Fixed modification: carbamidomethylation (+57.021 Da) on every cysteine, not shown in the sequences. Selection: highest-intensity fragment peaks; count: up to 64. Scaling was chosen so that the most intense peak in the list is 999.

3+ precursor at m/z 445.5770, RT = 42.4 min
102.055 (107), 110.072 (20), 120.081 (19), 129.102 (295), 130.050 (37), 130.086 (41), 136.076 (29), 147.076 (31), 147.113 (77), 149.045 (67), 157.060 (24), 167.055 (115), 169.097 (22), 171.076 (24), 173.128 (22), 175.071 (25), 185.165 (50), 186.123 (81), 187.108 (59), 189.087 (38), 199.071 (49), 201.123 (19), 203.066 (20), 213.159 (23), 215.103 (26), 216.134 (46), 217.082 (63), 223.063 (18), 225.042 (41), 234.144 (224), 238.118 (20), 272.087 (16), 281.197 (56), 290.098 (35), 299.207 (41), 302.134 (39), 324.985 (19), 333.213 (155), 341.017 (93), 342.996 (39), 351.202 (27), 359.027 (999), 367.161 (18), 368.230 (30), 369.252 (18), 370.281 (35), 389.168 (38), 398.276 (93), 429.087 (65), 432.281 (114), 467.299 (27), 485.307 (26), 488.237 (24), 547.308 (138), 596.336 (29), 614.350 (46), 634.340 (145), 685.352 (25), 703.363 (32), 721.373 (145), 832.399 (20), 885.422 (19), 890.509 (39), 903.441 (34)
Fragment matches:
- y1 +K, 147.113
- y2 +S, 234.144
- y3 +V, 333.213
- y4 +V, 432.281
- y5 +D, 547.308
- y6 +S, 634.340
- y7 +S, 721.373
- b2 +GK, 186.123
- b3 +L, 299.207
- b4 +V, 398.276
- b5 +S, 485.307
- b6 +E, 614.350
- b9 +SSD, 903.441
- y1-18, 129.102
- y1-17, 130.086
- y2-18, 216.134
- y7-18, 703.363
- y8-18, 832.399
- b2-17, 169.097
- b3-18, 281.197
- b5-18, 467.299
- b6-18, 596.336
- b9-18, 885.422
- a4, 370.281
- internal SSD-18, 272.087
- internal SSD, 290.098
- internal SDV, 302.134
- internal SSDV, 389.168
- immonium E, 102.055
Candidates, best first:
1. GKLVSESSDVVSK	0.99
Formula: C56H99N15O22 | Calculated monoisotopic mass: 1333.7089 Da | Mass error: +0.2 ppm | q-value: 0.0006 | Measured neutral mass: 1333.709 Da

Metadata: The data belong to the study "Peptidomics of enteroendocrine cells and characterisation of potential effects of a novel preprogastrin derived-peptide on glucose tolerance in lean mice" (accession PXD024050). The sample comes from Mus musculus. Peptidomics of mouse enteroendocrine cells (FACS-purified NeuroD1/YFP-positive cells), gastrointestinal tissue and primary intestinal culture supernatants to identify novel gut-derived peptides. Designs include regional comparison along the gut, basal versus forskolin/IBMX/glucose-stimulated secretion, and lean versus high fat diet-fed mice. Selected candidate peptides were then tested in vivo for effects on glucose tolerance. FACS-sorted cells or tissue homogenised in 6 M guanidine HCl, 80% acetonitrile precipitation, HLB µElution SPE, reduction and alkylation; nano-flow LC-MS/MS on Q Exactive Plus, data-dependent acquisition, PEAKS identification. Protease: none.